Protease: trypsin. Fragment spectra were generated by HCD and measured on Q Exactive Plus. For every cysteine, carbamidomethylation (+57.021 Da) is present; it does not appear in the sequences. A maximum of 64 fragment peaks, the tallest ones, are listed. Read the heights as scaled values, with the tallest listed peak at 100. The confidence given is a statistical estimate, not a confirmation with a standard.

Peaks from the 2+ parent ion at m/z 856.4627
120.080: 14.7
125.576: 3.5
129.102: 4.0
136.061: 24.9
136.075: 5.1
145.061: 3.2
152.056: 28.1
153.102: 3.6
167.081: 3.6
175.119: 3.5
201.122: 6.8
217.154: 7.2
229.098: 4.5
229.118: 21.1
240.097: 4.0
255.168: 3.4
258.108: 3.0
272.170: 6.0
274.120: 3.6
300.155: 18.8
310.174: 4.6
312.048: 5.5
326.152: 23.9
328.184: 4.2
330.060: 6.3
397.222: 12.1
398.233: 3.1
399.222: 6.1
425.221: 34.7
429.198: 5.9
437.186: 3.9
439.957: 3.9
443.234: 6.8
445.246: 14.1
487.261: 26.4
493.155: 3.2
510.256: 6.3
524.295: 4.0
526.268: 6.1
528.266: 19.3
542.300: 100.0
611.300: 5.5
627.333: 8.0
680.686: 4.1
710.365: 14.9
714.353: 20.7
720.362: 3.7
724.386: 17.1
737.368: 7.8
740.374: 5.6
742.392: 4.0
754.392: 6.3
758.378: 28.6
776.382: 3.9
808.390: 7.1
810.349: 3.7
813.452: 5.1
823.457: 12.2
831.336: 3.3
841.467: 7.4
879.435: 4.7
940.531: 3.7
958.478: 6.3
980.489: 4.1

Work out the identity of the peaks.
217.15 = y2 | 445.25 = y4 | 542.30 = y5 | 229.12 = b2 | 328.18 = b3 | 528.27 = b5 | 627.33 = b6 | 841.47 = b8 | 940.53 = b9 | 310.17 = b3-H2O | 510.26 = b5-H2O | 710.37 = b7-H2O | 823.46 = b8-H2O | 201.12 = a2 | 300.16 = internal-VEA | 326.15 = internal-PPM | 399.22 = internal-VVEA | 425.22 = internal-PPMV

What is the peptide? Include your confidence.
EVVEAVTIVETPPMVV
Assignment confidence: very strong
Could also be: none

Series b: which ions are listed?
b2, b3, b5, b6, b8 and b9.

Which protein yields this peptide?
Large ribosomal subunit protein uL3 (RPL3, P39023), residues 71 to 86.